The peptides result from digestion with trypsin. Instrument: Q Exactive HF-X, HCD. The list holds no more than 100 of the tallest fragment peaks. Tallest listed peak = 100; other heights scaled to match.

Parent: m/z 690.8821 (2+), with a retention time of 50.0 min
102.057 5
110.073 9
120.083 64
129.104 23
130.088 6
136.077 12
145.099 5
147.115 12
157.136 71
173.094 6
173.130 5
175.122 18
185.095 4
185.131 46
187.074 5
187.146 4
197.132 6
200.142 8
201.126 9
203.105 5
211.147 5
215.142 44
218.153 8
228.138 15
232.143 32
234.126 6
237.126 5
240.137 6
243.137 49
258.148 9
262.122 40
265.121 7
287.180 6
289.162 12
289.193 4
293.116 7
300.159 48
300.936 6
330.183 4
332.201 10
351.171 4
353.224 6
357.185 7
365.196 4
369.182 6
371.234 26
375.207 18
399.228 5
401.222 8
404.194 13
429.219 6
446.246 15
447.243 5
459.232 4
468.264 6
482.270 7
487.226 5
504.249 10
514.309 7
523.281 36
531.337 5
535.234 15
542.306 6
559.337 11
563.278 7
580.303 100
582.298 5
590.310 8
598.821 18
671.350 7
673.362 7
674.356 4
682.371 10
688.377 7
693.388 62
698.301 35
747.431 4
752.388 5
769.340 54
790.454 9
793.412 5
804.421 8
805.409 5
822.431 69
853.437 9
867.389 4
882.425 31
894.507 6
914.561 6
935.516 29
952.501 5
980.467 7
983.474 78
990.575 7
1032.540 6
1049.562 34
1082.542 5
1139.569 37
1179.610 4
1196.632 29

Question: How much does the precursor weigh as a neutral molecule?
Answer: (m/z − 1.00728) × 2 = 1379.750 Da.

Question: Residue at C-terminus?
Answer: Arginine, symbol R.

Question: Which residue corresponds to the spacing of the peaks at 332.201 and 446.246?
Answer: The step is 114.045; asparagine (N) has residue mass 114.043 and matches it.

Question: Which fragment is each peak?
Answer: y(1) +R 175.122 | y(2) +N 289.162 | y(4) +PH 523.281 | y(5) +G 580.303 | y(6) +I 693.388 | y(7) +E 822.431 | y(8) +L 935.516 | y(8)++ 468.264 | y(9) +N 1049.562 | y(10) +F 1196.632 | y(10)++ 598.821 | b(2) +AI 185.131 | b(3) +F 332.201 | b(4) +N 446.246 | b(6) +LE 688.377 | y(5)-NH3 563.278 | y(7)-H2O 804.421 | y(7)-NH3 805.409 | y(9)-NH3 1032.540 | y(10)-NH3 1179.610 | y(10)-NH3++ 590.310 | b(4)-NH3 429.219 | b(5)-NH3 542.306 | b(6)-NH3 671.350 | a(2) 157.136 | parent-NH3++ 682.371 | int. NL-CO 200.142 | int. LE-CO 215.142 | int. NL 228.138 | int. FN-CO 234.126 | int. LE 243.137 | int. FN 262.122 | int. EIG 300.159 | int. IFN 375.207 | int. FNLE 504.249 | E immonium 102.057 | H immonium 110.073 | F immonium 120.083

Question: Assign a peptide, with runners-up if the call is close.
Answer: AIFNLEIGPHNR [high, 99%]

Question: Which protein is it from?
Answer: Phosphoenolpyruvate carboxylase (ppcA, A0AB35G241, Leuconostoc gelidum), residues 456 to 467 (not unique: other genes encoding it, 1).

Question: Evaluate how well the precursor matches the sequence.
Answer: We calculate m/z 690.8728, so the error is +13.5 ppm.

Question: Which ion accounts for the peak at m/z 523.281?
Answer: mz=523.281; ion=y(4); description=the last 4 residues (PHNR), charge 1+

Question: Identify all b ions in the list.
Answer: b2, b3, b4 and b6.